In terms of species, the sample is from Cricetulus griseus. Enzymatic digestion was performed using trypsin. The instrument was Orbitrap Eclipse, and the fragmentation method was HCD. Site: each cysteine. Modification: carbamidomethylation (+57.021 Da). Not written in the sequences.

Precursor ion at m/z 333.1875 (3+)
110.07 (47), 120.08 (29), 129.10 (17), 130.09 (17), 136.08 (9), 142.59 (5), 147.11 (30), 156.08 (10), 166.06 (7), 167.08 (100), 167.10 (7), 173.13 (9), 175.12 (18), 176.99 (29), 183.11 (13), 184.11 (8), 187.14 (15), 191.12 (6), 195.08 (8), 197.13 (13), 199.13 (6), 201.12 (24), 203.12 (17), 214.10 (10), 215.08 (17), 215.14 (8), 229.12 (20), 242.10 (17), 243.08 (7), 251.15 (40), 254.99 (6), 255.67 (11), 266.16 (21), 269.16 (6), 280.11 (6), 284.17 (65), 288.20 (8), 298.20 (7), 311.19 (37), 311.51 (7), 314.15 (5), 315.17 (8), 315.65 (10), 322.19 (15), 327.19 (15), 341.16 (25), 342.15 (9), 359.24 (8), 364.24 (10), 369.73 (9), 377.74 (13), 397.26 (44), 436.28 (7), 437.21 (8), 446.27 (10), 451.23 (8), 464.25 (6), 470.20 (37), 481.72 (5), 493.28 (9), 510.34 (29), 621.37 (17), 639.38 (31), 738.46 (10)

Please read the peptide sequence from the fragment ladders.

For precursor m/z 333.1875 and charge 3+: neutral mass 996.541 Da.

Take water plus a proton (19.018) as the start and read the y series from the C-terminus:
y1 147.11: +128.09 = K
y2 284.17: +137.06 = H
y3 397.26: +113.09 = L/I
y4 510.34: +113.08 = L/I
y5 639.38: +129.04 = E
y6 738.46: +99.08 = V
Intact peptide (MH+) less the final y ion: 259.09 = perhaps C(+57.02) + V, or M + Q (order unknown)

That gives {259.09}VELLHK; these steps do not settle the rest. Read L as L or I.

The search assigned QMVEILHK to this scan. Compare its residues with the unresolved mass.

- QM: calculated 259.099, observed 259.09
Its calculated mass is 996.543 Da, and the precursor gives 996.541.

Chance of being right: 99%
Peak assignments:
110.07,immonium H
129.10,y1-H2O+
130.09,y1-NH3+
142.59,y2++
147.11,y1+
199.13,y3++
201.12,internal VE-CO
229.12,internal VE
242.10,b2-H2O+
243.08,b2-NH3+
251.15,internal LH
255.67,y4++
266.16,y2-H2O+
284.17,y2+
311.19,y5-H2O++
327.19,p-H2O+++
341.16,b3-H2O+
342.15,b3-NH3+
364.24,internal ILH
369.73,y6++
397.26,y3+
470.20,b4-H2O+
493.28,internal EILH
510.34,y4+
621.37,y5-H2O+
639.38,y5+
738.46,y6+